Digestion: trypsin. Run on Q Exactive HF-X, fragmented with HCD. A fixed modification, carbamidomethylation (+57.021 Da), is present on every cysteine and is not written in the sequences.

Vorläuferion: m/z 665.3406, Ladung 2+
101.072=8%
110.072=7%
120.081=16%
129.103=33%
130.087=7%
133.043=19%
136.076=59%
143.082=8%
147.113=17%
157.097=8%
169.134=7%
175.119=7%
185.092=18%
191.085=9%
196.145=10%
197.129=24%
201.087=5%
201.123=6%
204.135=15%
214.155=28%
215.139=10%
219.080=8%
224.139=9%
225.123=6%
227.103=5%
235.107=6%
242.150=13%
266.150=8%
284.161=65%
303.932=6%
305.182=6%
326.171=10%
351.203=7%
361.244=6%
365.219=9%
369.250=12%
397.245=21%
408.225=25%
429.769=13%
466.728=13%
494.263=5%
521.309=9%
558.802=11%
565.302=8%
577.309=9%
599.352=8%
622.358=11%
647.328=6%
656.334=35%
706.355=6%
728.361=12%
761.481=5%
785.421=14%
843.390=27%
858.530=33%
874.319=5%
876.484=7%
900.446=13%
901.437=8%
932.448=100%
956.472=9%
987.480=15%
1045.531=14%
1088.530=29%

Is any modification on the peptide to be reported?
No, there is none to report.

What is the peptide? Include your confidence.
1. QLTSDYTIGFGK [confident, 99%]

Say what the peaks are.
Imm-Y 136.076
precursor-18^2 656.334
y1-18 129.103
y10 1088.530
a2 214.155
y4 408.225
y1 147.113
Imm-F 120.081
y2 204.135
y9 987.480
y7 785.421
b2 242.150
y8 900.446
y6 622.358
b3-17 326.171
y5 521.309
b2-18 224.139
a1 101.072
y3 351.203
y1-17 130.087
b2-17 225.123
Probable co-eluting peptide: SPVLPEEAPFSR (2+), giving y1 175.119, b2 185.092, b3 284.161, b4 397.245, y5 577.309, y6 706.355, y8 932.448, y9 1045.531